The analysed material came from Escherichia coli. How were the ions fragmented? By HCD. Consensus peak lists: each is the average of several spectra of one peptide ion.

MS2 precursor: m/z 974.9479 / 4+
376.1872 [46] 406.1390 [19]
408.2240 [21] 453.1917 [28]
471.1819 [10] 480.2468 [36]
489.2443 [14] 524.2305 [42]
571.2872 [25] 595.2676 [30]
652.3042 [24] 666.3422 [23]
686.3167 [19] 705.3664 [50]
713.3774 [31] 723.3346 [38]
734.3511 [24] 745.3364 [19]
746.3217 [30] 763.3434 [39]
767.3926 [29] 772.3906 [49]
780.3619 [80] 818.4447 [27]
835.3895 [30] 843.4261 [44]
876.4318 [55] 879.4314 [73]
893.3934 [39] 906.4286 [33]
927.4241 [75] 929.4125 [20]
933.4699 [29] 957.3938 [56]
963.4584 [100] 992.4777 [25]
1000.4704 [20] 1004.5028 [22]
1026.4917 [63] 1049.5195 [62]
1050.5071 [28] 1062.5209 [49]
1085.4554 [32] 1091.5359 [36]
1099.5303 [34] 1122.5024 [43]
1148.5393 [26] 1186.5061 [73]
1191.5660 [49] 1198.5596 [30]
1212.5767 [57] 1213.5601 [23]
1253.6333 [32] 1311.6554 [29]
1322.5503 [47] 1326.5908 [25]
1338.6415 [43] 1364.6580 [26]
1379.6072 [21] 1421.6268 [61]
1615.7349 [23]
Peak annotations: y3 +M[+15.9949]MR (453.1917); y4 +A (524.2305); y5 +A (595.2676); y6 +Q (723.3346); y8 +SM[+15.9949] (957.3938); y9 +Q (1085.4554); y10 +T (1186.5061); b4 (406.1390); b7 +PFL (763.3434); b8 +L (876.4318); b12 (1322.5503); b13 +V (1421.6268); y8-CH4SO (893.3934); y10-CH4SO (1122.5024); y30-NH3(2+) (1615.7349); b7-H2O (745.3364); b7-NH3 (746.3217); internal FID (376.1872)
Peptide call: SGM[+15.9949]NPFLLDSEDVFIDLLTDSGTGAVTQSM[+15.9949]QAAM[+15.9949]MR [45%]; else SGM[+15.9949]NPFLLDSEDVFIDLLTDSGTGAVTQSM[+15.9949]QAAMM[+15.9949]R [45%]
Species: Escherichia coli